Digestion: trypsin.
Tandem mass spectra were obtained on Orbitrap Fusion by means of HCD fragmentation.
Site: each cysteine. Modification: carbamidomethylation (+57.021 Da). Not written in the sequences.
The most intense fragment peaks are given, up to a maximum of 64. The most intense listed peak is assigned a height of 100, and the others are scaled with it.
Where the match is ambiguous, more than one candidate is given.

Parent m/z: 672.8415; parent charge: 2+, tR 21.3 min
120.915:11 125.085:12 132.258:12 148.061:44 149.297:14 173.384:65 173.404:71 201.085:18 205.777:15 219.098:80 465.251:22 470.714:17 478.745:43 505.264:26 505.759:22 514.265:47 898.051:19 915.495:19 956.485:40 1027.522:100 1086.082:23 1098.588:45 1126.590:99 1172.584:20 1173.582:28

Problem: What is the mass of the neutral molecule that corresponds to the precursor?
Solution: 1343.668 Da, calculated as (m/z − 1.00728) × 2.

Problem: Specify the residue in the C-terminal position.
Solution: That is glutamate (E).

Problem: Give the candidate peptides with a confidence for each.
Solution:
  ATGEALRQEAVAE | 99%

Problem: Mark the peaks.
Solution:
mz,ion
1027.522,b10+
1126.590,b11+
219.098,y2+
514.265,b10++
148.061,y1+
478.745,b9++
956.485,b9+
1173.582,y11+ 13C
505.264,b10-H2O++
1172.584,y11+
915.495,y8+
201.085,y2-H2O+

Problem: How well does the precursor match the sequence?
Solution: The calculated m/z equals 672.8413; accordingly, the error equals +0.3 ppm.

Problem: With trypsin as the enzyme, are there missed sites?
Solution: Uncut after R7; total 1.